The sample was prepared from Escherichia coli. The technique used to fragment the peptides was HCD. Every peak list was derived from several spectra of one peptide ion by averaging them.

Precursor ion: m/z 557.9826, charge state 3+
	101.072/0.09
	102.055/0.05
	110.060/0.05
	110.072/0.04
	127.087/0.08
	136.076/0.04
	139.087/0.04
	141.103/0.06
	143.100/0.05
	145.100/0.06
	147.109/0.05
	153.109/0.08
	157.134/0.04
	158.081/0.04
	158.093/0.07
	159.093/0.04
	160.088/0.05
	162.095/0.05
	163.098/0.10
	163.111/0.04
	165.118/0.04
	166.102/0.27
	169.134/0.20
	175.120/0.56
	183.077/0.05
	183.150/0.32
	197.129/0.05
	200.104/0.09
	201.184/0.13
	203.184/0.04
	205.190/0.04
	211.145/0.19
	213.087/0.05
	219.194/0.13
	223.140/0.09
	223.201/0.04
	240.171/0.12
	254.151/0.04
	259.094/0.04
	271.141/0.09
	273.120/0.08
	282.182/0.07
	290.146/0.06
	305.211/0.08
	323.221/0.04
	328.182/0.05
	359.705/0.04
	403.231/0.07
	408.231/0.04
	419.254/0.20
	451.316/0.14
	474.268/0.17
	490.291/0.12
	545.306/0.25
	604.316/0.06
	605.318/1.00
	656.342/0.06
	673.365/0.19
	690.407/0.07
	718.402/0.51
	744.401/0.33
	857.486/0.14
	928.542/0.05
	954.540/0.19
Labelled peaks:
| m/z | ion |
|---|---|
| 175.120 | y1 |
| 290.146 | y2 |
| 403.231 | y3 |
| 474.268 | y4 |
| 545.306 | y5 |
| 673.365 | y6 |
| 744.401 | y7 |
| 857.486 | y8 |
| 954.540 | y9 |
| 419.254 | b1 |
| 490.291 | b2 |
| 605.318 | b3 |
| 718.402 | b4 |
| 928.542 | b6 |
| 158.093 | y1-NH3 |
| 273.120 | y2-NH3 |
| 656.342 | y6-NH3 |
| 328.182 | y6-H2O++ |
| 690.407 | a4 |
| 183.150 | int. LP-CO |
| 200.104 | int. AQ |
| 211.145 | int. LP |
| 271.141 | int. AQA |
| 282.182 | int. PLA |
| 101.072 | imm(Q) |
| 305.211 | tag ion |
Call: (itraq8)-NADLPLAQAAIDR
Assignment confidence: very strong
Could also be: none close
Modified residues: an iTRAQ 8-plex tag on the N-terminus | Monoisotopic mass: 1670.9258 Da | Share of listed intensity explained: 66% | Backbone bonds with an ion: 12 of 12